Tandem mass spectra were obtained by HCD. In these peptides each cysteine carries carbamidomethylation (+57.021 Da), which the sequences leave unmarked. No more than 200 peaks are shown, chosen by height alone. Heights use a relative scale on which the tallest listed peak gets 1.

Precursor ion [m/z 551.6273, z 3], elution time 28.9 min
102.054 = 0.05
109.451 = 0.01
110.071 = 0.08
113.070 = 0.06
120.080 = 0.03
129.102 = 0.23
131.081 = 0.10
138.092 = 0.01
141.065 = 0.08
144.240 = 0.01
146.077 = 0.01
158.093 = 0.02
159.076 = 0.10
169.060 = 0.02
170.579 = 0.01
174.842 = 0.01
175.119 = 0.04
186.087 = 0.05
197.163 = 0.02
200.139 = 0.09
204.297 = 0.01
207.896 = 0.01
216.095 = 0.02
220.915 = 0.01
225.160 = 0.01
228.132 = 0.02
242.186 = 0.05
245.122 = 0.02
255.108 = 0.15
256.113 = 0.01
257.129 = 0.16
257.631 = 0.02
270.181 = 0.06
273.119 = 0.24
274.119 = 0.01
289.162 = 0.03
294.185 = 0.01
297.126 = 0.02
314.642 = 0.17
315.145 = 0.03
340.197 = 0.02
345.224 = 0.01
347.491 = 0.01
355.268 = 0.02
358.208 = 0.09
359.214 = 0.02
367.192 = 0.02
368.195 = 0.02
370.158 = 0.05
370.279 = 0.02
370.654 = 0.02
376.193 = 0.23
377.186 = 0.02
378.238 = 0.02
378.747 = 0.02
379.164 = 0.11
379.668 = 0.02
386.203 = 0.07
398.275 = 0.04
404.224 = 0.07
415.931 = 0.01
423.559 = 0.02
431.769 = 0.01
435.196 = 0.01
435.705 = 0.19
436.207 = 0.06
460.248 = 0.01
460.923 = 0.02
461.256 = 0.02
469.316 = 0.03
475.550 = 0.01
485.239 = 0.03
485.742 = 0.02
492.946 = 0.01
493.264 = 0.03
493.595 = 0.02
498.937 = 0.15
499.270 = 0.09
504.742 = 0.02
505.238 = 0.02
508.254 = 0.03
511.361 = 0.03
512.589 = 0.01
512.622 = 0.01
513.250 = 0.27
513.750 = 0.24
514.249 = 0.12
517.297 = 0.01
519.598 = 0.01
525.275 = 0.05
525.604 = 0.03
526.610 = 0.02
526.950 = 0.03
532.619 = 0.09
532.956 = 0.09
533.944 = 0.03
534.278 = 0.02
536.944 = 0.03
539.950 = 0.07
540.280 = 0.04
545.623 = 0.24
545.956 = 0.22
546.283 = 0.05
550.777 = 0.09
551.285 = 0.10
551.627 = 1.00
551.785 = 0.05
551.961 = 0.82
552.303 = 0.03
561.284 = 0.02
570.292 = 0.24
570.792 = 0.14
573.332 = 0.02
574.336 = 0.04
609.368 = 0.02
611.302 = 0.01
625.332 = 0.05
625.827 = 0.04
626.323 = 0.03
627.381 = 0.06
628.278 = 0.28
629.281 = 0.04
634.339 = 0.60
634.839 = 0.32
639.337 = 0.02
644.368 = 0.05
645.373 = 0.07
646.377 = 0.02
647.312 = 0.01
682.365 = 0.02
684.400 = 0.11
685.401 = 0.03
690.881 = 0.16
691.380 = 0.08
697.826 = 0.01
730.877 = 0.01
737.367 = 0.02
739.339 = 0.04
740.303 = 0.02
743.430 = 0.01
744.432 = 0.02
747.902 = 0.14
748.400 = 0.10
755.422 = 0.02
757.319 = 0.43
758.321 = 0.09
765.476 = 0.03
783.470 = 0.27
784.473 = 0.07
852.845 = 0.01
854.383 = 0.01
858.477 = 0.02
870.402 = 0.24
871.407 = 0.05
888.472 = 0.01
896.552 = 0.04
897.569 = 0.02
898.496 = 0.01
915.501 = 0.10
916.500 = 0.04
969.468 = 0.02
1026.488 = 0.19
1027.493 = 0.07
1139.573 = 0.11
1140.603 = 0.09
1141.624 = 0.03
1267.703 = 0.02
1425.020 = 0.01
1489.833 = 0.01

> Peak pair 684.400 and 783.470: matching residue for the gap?
The observed gap, 99.070, agrees with the residue mass of valine (V), 99.068.

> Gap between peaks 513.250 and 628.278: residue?
Spacing 115.028 -> aspartate (D), residue mass 115.027.

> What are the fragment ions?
[(551.627, "p^3+"), (551.961, "p^3+ M+1"), (634.339, "y11^2+"), (757.319, "y6"), (634.839, "y11^2+ M+1"), (628.278, "y5"), (783.470, "b8"), (513.250, "y4"), (545.623, "p-H2O^3+"), (870.402, "y7"), (570.292, "y10^2+"), (273.119, "b3"), (376.193, "y3"), (545.956, "p-H2O^3+ M+1"), (435.705, "y7^2+"), (1026.488, "y9"), (314.642, "y5^2+"), (257.129, "y4^2+"), (690.881, "y12^2+"), (498.937, "y13^3+"), (255.108, "b3-H2O"), (570.792, "y10^2+ M+1"), (747.902, "y13^2+"), (514.249, "y4 M+1"), (1139.573, "y10"), (684.400, "b7"), (379.164, "y6^2+"), (748.400, "y13^2+ M+1"), (131.081, "a2"), (159.076, "b2"), (532.619, "y14^3+"), (758.321, "y6 M+1"), (499.270, "y13^3+ M+1"), (200.139, "int NI-CO"), (532.956, "y14^3+ M+1"), (358.208, "a4"), (110.071, "immonium H"), (141.065, "b2-H2O"), (691.380, "y12^2+ M+1"), (386.203, "b4"), (1027.493, "y9 M+1"), (784.473, "b8 M+1"), (436.207, "y7^2+ M+1"), (270.181, "int LGV"), (627.381, "b6"), (871.407, "y7 M+1"), (242.186, "int IK"), (625.332, "y11-H2O^2+"), (370.158, "y6-H2O^2+"), (102.054, "immonium E"), (398.275, "int KLGV"), (629.281, "y5 M+1"), (896.552, "b9"), (175.119, "y1"), (485.239, "y8^2+"), (685.401, "b7 M+1"), (289.162, "y2"), (469.316, "int NIKL"), (315.145, "y5^2+ M+1"), (228.132, "int NI"), (561.284, "y10-H2O^2+"), (368.195, "b4-H2O"), (682.365, "y12-NH3^2+"), (461.256, "y12^3+ M+1"), (485.742, "y8^2+ M+1"), (504.742, "y9-H2O^2+"), (257.631, "y4^2+ M+1"), (460.923, "y12^3+"), (969.468, "y8"), (609.368, "b6-H2O"), (359.214, "a4 M+1"), (245.122, "a3"), (216.095, "int TN"), (370.654, "y6-NH3^2+"), (379.668, "y6^2+ M+1"), (158.093, "y1-NH3"), (355.268, "int IKL"), (730.877, "b14-H2O^2+"), (274.119, "b3 M+1"), (256.113, "b3-H2O M+1")]

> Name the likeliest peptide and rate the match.
GTNIKLGVIEDHSNR
ID confidence: high, 99%